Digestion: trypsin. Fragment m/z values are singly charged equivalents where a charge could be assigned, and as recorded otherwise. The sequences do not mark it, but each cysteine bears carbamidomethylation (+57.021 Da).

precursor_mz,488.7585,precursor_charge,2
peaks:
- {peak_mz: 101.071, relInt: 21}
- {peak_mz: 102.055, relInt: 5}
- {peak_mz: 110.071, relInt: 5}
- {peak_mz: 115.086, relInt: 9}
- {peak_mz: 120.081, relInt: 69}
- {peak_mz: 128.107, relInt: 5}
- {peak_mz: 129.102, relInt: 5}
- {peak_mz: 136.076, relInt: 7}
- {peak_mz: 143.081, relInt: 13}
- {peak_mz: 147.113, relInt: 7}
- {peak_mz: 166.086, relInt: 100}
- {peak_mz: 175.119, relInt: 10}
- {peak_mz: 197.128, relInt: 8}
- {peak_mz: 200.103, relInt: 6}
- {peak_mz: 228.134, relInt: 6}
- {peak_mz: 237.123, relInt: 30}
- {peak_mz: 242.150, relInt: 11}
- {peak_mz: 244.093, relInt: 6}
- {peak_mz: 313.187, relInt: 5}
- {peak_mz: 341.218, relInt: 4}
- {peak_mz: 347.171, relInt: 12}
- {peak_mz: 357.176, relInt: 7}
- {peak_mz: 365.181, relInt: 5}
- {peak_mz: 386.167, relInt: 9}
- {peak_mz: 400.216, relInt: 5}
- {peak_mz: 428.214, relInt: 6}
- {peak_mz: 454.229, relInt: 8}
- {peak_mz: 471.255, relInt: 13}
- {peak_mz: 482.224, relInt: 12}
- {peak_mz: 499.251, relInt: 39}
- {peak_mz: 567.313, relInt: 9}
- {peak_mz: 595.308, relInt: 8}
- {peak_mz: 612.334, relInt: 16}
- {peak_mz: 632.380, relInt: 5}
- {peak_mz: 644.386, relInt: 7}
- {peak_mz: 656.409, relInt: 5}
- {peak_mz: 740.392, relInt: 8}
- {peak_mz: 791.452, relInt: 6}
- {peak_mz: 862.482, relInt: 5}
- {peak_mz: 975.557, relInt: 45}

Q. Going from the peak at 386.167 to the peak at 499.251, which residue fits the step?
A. The step is 113.084; leucine or isoleucine (L/I) has residue mass 113.084 and matches it.

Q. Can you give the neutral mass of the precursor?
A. The neutral mass is 975.502 Da, from (m/z − 1.00728) × 2.

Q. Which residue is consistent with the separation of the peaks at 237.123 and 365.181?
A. Gap: 128.058 | Match: glutamine (Q) | Residue mass: 128.059

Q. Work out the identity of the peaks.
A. 166.086 y1 +F, 237.123 y2 +A, 365.181 y3 +Q, 143.081 b2 +AA, 386.167 b4 +EN, 499.251 b5 +L, 612.334 b6 +I, 740.392 b7 +Q, 347.171 y3-H2O, 482.224 b5-NH3, 595.308 b6-NH3, 115.086 a2, 471.255 a5, 200.103 internal-QA, 228.134 internal-NL, 242.150 internal-IQ, 244.093 internal-EN, 313.187 internal-IQA, 341.218 internal-NLI, 357.176 internal-ENL, 428.214 internal-AENL, 101.071 immonium Q, 102.055 immonium E, 120.081 immonium F

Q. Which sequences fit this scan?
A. AAENLIQAF (prob. 0.99)

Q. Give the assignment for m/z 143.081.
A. Ion: b2. m/z: 143.081. Corresponds to the first 2 residues (AA), charge 1+.

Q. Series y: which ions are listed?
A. y1, y2 and y3.

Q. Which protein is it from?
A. KH domain-containing protein At4g18375 (LOC104232538, A0A1U7X319, Nicotiana sylvestris), residues 609 to 617 (not unique: other genes encoding it, 1).

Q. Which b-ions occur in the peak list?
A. b2, b4, b5, b6 and b7.